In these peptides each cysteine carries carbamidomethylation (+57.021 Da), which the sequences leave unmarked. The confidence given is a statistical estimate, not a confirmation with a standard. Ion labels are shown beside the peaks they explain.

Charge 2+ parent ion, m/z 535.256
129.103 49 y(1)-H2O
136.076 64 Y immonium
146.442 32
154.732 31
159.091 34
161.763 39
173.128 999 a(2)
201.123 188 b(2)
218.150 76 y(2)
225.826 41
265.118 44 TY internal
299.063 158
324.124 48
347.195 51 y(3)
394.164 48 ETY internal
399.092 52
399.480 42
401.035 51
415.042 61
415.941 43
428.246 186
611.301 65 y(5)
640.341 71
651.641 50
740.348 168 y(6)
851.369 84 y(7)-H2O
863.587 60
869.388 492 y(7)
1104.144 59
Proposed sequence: SLQ[Deamidated]ETYEAK - 0.99
Mods: deamidation on Q3
Formula: C46H72N10O19
Matched intensity: 69%
Bonds covered: 5 of 8
Neutral mass: 1068.497 Da
Order not shown by the fragments: S1-L2, T5-Y6, A8-K9

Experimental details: Source species: Homo sapiens. Fragment ions were generated by HCD.